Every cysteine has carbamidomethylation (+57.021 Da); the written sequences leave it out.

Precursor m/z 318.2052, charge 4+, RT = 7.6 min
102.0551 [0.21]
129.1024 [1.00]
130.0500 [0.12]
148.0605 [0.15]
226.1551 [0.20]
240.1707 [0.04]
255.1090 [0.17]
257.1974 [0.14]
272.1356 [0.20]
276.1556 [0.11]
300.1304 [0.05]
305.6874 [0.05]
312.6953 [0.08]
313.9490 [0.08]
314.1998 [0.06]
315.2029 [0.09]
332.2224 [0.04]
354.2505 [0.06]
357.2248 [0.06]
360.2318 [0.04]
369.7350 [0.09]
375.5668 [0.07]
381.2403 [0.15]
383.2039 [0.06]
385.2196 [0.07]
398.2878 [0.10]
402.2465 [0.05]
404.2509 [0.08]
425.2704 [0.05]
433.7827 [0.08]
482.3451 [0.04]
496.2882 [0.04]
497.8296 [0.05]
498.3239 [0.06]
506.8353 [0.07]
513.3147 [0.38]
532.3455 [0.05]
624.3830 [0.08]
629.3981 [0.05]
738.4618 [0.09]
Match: KDRLKPKKKE (fairly confident, 85%); DRLKPKKKEK (doubtful, 15%)
The fragments do not clearly separate these candidates.
Mass error: -0.9 ppm | Backbone bonds with an ion: 7 of 9 | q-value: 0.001 | Source protein: rRNA-processing protein FCF1 homolog (FCF1, Q9Y324) | Position in protein: 27-36 | Species: Homo sapiens | Residues the ladder does not order: D2-L4
Fragment assignments, assuming the first: 513.31: b(4) | 102.06: imm E | 226.16: internal KP | 272.14: internal DR | 381.24: y(9)^3 | 148.06: y(1) | 257.20: internal KK | 130.05: y(1)-H2O | 276.16: y(2) | 398.29: internal RLK | 738.46: b(6) | 369.74: b(6)^2 | 315.20: y(5)^2 | 624.38: b(5)-NH3 | 313.95: precursor-NH3^4 | 404.25: y(3) | 433.78: b(7)^2 | 312.70: b(5)-NH3^2 | 385.22: internal DRL | 314.20: precursor-NH3^4+i | 354.25: internal KPK | 383.20: b(3)-NH3 | 629.40: y(5) | 532.35: y(4) | 425.27: b(7)-NH3^2 | 497.83: b(8)^2 | 496.29: b(4)-NH3 | 332.22: b(8)^3 | 482.35: internal KPKK

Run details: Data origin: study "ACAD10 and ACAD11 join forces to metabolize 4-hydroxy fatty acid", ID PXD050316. The sample was obtained from Homo sapiens. The sample: material: cell lysate affinity pull-down; extract: anti-HA pull-down. Protease used: Glu-C. MS instrument: Orbitrap Fusion Lumos | fragmentation: HCD.